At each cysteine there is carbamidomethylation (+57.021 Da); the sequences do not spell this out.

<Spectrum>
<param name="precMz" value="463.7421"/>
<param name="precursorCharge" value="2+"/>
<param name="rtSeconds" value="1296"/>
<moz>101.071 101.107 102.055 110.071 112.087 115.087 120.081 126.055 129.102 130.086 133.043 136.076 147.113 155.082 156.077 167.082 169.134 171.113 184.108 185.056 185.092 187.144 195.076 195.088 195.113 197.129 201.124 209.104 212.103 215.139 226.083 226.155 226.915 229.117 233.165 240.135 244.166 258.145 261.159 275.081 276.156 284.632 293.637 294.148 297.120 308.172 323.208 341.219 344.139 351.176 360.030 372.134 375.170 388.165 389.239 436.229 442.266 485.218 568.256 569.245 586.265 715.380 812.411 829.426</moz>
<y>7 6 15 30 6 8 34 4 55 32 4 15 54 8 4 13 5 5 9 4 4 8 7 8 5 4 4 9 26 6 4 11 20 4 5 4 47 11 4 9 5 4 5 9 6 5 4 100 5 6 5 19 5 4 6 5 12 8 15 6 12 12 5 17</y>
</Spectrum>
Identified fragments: 147.113 = y1; 244.166 = y2; 341.219 = y3; 442.266 = y4; 715.380 = y6; 829.426 = y7; 212.103 = b2; 372.134 = b3; 485.218 = b4; 586.265 = b5; 129.102 = y1-H2O; 130.086 = y1-NH3; 226.155 = y2-H2O; 323.208 = y3-H2O; 195.076 = b2-NH3; 568.256 = b5-H2O; 569.245 = b5-NH3; 184.108 = a2; 344.139 = a3; 187.144 = LT-CO internal; 195.113 = PP internal; 197.129 = LT-H2O internal; 215.139 = LT internal; 275.081 = NC internal; 375.170 = CLT internal; 388.165 = NCL internal; 101.107 = immonium K; 133.043 = immonium C(cam)
Proposed sequence: PNCLTPPK
Confidence: 0.99
Alternative assignments: nothing close
PTMs: only the fixed ones
Formula: C40H67N11O12S
Calculated mass: 925.4691 Da
Precursor error: +0.5 ppm
Share of listed intensity explained: 63%
Backbone bonds with an ion: 7 of 7
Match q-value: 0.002
Cleavage: one end was not made by the enzyme

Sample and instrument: Sample source (organism): Doryteuthis pealeii. The digesting enzyme was trypsin. For these measurements the instrument was Orbitrap Exploris 480 and fragmentation was done by HCD.